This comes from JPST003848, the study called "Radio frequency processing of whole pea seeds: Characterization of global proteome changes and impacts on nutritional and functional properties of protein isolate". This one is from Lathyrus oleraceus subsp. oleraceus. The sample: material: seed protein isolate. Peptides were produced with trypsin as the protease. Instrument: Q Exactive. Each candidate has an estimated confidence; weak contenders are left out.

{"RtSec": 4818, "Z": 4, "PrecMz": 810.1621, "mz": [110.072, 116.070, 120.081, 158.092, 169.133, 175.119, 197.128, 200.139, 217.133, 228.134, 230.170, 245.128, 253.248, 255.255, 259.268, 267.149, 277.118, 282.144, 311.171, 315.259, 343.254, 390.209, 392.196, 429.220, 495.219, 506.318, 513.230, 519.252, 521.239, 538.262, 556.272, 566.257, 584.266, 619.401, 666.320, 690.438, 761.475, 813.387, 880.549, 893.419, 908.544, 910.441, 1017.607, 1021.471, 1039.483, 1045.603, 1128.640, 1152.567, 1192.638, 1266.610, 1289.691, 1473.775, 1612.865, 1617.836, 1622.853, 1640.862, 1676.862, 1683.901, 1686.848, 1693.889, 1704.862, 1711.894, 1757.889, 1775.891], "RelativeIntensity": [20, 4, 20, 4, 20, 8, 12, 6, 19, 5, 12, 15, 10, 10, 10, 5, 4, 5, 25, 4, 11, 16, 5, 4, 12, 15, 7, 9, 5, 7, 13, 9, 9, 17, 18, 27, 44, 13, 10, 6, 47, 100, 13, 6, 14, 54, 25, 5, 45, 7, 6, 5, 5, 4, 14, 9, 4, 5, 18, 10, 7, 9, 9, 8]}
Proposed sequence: [+229.1629]-LYIAAFHM[+15.9949]PPSSGSAPVNLEPFFESAGR
How sure: 0.99
Calculated mass: 3236.6168 Da | Explained intensity: 86% | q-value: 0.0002 | From protein: p54 protein (p54, O49927) | Neutral mass: 3236.619 Da | Residues whose order the peaks leave open: P10-S11, S12-G13, P16-V17, S25-G27
Labelled peaks: {"110.072": "H immonium", "120.081": "F immonium", "158.092": "y1-NH3", "169.133": "int PV-CO", "175.119": "y1", "197.128": "int PV", "200.139": "int NL-CO", "217.133": "int PF-CO", "228.134": "int NL", "230.170": "intact tag", "245.128": "int PF", "277.118": "int FE", "282.144": "int PPS", "311.171": "int PVN", "315.259": "a1", "343.254": "b1", "390.209": "y4", "392.196": "int PFF", "506.318": "b2", "513.230": "int PPSSGS", "519.252": "y5", "521.239": "int EPFF", "619.401": "b3", "666.320": "y6", "690.438": "b4", "761.475": "b5", "813.387": "y7", "880.549": "a6", "893.419": "y8-NH3", "908.544": "b6", "910.441": "y8", "1017.607": "a7", "1021.471": "y9-H2O", "1039.483": "y9", "1045.603": "b7", "1128.640": "b8-CH4SO", "1152.567": "y10", "1192.638": "b8", "1266.610": "y11", "1289.691": "b9", "1473.775": "b11", "1617.836": "b13", "1640.862": "b14-CH4SO", "1676.862": "a14", "1686.848": "b14-H2O", "1704.862": "b14", "1711.894": "b15-CH4SO", "1757.889": "b15-H2O", "1775.891": "b15"}